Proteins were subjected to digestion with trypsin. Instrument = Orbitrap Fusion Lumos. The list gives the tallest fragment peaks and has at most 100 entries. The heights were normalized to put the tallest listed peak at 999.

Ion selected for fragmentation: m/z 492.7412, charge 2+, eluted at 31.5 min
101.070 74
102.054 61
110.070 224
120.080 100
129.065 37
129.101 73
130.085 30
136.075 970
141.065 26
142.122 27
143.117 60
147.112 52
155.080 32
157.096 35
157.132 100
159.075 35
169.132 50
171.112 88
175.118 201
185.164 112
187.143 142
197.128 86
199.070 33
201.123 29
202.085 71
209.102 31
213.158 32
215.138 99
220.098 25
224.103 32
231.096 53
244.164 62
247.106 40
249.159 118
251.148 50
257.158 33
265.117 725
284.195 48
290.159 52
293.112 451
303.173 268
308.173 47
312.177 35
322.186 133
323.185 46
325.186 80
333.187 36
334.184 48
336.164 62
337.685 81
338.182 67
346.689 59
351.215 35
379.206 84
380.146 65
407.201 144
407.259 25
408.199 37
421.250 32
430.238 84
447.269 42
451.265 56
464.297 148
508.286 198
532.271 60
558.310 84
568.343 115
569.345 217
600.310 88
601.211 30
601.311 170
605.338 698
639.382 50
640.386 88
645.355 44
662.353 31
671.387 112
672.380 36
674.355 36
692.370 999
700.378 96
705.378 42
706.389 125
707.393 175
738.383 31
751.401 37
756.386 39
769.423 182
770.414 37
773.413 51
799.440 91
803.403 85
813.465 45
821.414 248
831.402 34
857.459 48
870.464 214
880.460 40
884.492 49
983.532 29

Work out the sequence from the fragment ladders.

Taking the precursor at m/z 492.7412 with its charge of 2+, we get a neutral mass of 983.468 Da.

Stepping through the y ions from the C-terminus, beginning from water plus a proton (19.018):
y1 175.118: +156.100 = R
y2 338.182: +163.064 = Y
y3 451.265: +113.083 = L/I
y4 508.286: +57.021 = G
y5 605.338: +97.052 = P
y6 692.370: +87.032 = S
y7 821.414: +129.044 = E
Gap between the last y ion and the whole peptide (MH+): 163.06 = Y

b series, read from the N-terminus, beginning at a proton (1.007):
b2 293.112: +292.105 = possibly E + Y
b3 380.146: +87.034 = S

The peptide in the match is YESPGIYR, at 983.471 Da by calculation. Note that the steps do not separate L from I.

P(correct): 99%
Peak annotations: 102.054: immonium E; 136.075: immonium Y; 143.117: internal GI-28; 155.080: internal PG; 171.112: internal GI; 175.118: y1; 265.117: a2; 293.112: b2; 303.173: y5^2+; 337.685: y6-18^2+; 338.182: y2; 346.689: y6^2+; 380.146: b3; 451.265: y3; 508.286: y4; 605.338: y5; 674.355: y6-18; 692.370: y6; 803.403: y7-18; 821.414: y7